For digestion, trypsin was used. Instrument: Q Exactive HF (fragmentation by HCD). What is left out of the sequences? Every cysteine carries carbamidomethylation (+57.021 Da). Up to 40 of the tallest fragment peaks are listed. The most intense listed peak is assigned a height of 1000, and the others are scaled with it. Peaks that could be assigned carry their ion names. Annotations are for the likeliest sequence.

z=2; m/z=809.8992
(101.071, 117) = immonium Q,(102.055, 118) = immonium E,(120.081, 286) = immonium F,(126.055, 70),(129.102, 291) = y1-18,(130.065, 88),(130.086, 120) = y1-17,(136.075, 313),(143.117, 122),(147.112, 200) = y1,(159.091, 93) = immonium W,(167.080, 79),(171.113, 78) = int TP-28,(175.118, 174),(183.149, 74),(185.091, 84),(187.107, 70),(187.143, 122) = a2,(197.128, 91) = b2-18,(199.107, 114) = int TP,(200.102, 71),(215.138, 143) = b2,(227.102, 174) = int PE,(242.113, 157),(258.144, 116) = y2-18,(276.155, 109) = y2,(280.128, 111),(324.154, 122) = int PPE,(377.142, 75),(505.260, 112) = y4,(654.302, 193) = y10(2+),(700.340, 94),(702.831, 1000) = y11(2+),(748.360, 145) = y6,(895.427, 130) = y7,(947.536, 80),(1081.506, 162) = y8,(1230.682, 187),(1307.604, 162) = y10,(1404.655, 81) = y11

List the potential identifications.
LTPPEWFGWTQEK (prob. 0.99)

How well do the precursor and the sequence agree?
With a calculated m/z of 809.8986, the error comes to +0.7 ppm.

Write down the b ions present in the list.
b2.